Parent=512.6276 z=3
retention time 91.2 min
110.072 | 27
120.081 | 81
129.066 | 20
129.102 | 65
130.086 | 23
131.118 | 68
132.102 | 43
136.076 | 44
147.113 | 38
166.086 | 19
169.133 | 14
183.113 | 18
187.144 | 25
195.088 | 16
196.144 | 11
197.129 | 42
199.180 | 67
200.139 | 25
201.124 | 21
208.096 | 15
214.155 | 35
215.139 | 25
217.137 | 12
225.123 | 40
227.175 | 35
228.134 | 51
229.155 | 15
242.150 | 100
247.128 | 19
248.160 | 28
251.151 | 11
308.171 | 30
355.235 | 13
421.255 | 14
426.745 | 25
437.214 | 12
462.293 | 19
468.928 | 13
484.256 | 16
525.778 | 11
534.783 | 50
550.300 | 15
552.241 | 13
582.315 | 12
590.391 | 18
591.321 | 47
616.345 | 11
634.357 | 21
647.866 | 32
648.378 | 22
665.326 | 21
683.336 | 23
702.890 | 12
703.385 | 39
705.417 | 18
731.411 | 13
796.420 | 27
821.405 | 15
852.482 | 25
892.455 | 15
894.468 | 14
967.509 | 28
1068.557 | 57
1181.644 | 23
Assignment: IQILTDFDKTLTK [secure, 99%]
PTMs: none
Molecular formula: C70H118N16O22
Monoisotopic mass: 1534.8607 Da
Error: +0.2 ppm
Matched intensity: 59%
Bond coverage: 10 of 12
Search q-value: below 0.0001
Protein match: 5'-nucleotidase (NEMVEDRAFT_v1g243427, A7S7S9)
Location: 69-81
Organism: Nematostella vectensis
Precursor neutral mass: 1534.861 Da
Order not shown by the fragments: I1-Q2, T10-L11
Peak identities:
242.150,b2
120.081,F immonium
199.180,int IL-CO
129.102,y1-H2O
1068.557,y9
534.783,y9++
591.321,y10++
197.129,int LT-H2O
225.123,b2-NH3
703.385,y12-NH3++
147.113,y1
214.155,a2
227.175,int IL
647.866,y11++
967.509,y8
248.160,y2
187.144,int LT-CO
852.482,y7
426.745,y7++
215.139,int LT
130.086,y1-NH3
1181.644,y10
462.293,y4
590.391,y5
705.417,y6
484.256,y8++
355.235,b3
702.890,y12-H2O++
582.315,y10-H2O++
525.778,y9-H2O++

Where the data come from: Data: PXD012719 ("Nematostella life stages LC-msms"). Taxonomy: Nematostella vectensis. Proteins were digested with trypsin. The peptide ions were fragmented by HCD; the mass spectrometer was Q Exactive.